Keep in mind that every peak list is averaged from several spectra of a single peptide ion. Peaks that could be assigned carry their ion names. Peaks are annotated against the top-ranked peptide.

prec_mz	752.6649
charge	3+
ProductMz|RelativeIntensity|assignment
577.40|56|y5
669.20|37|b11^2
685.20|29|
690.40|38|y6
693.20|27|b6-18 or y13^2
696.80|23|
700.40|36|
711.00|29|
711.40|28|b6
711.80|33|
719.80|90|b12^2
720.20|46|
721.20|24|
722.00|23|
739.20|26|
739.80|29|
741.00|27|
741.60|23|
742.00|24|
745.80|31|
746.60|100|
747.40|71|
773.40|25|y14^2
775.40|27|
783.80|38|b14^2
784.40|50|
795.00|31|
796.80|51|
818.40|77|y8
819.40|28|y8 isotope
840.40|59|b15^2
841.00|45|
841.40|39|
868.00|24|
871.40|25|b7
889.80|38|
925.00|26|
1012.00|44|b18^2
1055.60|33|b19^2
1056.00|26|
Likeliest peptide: YYDPATC[Carbamidomethyl]GFDFTGALDDISK
How sure: high
Mods: carbamidomethylation on C7
Elemental formula: C101H142N22O35S
Bonds covered: 8 of 19
Residues the ladder does not order: Y1-T6, G8-F11, G13-A14, D16-I18

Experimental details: In terms of species, the sample is from Danio rerio. Dissociation method: CID. Low-resolution MS/MS; allow 0.5 m/z on fragment masses.